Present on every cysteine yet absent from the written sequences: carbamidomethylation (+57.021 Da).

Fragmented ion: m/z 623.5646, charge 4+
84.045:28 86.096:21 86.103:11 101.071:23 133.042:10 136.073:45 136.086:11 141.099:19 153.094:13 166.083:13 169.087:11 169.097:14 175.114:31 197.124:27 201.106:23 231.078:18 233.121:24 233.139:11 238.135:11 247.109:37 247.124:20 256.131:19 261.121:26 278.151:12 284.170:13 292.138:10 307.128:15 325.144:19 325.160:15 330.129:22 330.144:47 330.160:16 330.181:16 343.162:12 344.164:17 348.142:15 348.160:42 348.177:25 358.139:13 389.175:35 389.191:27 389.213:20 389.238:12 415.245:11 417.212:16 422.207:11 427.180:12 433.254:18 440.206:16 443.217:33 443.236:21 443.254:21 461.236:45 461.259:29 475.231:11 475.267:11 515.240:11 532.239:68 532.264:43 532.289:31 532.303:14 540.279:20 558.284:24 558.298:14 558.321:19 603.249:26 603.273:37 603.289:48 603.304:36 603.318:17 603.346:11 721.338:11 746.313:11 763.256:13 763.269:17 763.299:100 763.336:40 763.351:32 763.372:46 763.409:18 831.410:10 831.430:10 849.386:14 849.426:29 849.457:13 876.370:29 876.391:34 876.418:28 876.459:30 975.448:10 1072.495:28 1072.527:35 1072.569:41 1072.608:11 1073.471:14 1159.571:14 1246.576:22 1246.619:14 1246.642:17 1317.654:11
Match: VM[+15.9949]TIPYQPMPASSPVICAGGQDR (99%)
Modifications: oxidation on M2; Share of listed intensity explained: 42%; Bonds covered: 17 of 22; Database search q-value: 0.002; Order taken from the database: V1-M2, P8-P10, G20-D22
Assigned peaks: y7 (763.299) | y5 (532.239) | y6 (603.289) | b3-H2O (330.144) | b4 (461.236) | Imm-Y (136.073) | b3 (348.160) | b2 (247.109) | int PYQ (389.175) | y10 (1072.527) | y8 (876.391) | y1 (175.114) | b7 (849.426) | Imm-Q-NH3 (84.045) | y20²⁺ (1072.495) | Imm-Q (101.071) | y12 (1246.576) | b4-H2O (443.236) | Imm-L/I (86.096) | b5-H2O (540.279) | int PAS (256.131) | int PASSP (440.206) | b5 (558.298) | y11 (1159.571) | int GGQD (358.139) | int PASS (343.162) | y4 (475.231) | b6 (721.338) | y5-NH3 (515.240) | y7-NH3 (746.313) | y13 (1317.654) | Imm-C(cam) (133.042) | y9 (975.448) | b7-H2O (831.410)

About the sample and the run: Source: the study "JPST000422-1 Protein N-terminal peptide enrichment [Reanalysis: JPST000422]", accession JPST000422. Protease: trypsin. Mass spectrometer used: Orbitrap Fusion Lumos.